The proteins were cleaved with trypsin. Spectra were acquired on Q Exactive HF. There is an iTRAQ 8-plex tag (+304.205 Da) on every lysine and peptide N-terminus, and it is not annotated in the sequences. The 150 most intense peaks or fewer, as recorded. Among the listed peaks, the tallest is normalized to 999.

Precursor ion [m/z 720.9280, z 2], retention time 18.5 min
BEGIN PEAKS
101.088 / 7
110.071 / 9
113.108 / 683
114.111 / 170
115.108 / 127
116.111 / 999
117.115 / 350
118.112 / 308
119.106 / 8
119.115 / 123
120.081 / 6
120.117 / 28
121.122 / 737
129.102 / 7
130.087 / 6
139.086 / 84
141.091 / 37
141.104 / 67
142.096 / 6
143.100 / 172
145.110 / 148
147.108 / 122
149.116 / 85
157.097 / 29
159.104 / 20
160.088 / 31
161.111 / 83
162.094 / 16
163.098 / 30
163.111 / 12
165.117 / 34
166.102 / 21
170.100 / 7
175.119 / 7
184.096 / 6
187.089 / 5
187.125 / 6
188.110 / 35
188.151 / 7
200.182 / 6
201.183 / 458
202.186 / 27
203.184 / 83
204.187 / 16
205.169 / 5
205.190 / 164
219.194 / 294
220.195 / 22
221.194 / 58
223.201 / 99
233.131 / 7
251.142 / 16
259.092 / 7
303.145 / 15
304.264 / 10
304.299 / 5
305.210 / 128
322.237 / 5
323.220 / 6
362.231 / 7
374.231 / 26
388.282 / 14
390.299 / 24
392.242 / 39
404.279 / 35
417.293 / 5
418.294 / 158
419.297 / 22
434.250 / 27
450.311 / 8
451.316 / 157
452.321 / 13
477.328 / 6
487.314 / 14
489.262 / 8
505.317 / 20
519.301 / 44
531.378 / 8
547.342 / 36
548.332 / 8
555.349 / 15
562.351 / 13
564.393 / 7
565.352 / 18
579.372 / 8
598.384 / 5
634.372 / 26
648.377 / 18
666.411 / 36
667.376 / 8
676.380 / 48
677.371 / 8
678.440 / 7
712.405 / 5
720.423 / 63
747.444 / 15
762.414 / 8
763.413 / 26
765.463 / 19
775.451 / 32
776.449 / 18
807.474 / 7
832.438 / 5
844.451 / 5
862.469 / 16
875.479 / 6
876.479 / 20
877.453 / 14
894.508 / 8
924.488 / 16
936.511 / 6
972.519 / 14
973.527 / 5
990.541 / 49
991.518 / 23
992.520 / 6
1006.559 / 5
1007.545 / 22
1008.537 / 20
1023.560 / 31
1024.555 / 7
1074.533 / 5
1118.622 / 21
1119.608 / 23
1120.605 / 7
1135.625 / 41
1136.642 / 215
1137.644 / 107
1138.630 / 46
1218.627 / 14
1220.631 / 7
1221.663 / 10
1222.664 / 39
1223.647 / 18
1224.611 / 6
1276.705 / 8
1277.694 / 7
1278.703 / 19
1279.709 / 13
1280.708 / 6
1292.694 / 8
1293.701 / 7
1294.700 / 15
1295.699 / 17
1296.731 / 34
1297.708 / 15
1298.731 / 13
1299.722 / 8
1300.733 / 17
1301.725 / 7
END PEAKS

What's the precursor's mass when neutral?
1439.841 Da; that is (m/z − 1.00728) times 2.

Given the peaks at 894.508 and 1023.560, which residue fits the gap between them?
Between the peaks lies a gap of 129.052, matching glutamate (E), for which the residue mass is 129.043.

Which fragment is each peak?
451.316 [y1], 579.372 [y2], 666.411 [y3], 765.463 [y4], 894.508 [y5], 1023.560 [y6], 418.294 [b1], 547.342 [b2], 676.380 [b3], 775.451 [b4], 862.469 [b5], 990.541 [b6], 562.351 [y2-NH3], 374.231 [y4-H2O^2+], 972.519 [b6-H2O], 390.299 [a1], 648.377 [a3], 712.405 [parent-NH3^2+], 305.210 [intact tag], 113.108 [tag reporter], 114.111 [tag reporter], 115.108 [tag reporter], 116.111 [tag reporter], 117.115 [tag reporter], 118.112 [tag reporter], 119.106 [tag reporter], 119.115 [tag reporter], 120.117 [tag reporter], 121.122 [tag reporter], 419.297 [b1 M+1], 452.321 [y1 M+1], 776.449 [b4 M+1], 973.527 [b6-H2O M+1], 1024.555 [y6 M+1]

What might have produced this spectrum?
LEEVSQK, probability 99%

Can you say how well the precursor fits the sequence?
The calculated value is m/z 720.9295, and the resulting error is -2.1 ppm.

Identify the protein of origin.
ATP synthase peripheral stalk subunit F6, mitochondrial (A0A3Q1FFL6), residues 459 to 465 (other genes whose proteins hold it: 1).